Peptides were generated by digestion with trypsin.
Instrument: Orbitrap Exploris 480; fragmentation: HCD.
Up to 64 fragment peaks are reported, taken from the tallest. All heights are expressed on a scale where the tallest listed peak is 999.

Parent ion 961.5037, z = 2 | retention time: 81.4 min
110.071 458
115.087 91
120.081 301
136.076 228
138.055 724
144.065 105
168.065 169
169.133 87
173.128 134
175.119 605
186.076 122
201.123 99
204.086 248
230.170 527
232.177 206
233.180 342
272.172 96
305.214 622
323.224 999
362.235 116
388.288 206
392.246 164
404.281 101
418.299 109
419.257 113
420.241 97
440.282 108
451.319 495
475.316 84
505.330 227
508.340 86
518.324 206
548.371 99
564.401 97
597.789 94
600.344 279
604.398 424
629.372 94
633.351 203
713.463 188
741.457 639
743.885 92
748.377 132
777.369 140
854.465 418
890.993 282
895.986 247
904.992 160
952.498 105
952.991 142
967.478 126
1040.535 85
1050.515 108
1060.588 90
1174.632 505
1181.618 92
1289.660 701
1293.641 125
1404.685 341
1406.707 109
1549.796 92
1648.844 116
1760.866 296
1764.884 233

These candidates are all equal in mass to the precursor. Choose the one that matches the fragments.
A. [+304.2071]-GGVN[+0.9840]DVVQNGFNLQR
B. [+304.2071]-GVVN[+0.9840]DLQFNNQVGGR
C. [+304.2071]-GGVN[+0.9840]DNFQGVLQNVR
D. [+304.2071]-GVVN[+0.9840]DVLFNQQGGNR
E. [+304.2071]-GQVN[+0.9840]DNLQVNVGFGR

Result: C, [+304.2071]-GGVN[+0.9840]DNFQGVLQNVR.

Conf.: high, 99%
Fragment assignments: y11 1289.660; whole tag 305.214; y1 175.119; y10 1174.632; y12 1404.685; imm(F) 120.081; b3 518.324; b4 633.351; p-NH3²⁺ 952.991; b5 748.377; b10 1293.641; b1 362.235; b2 419.257; p-H2O²⁺ 952.498; y5 629.372; y9 1060.588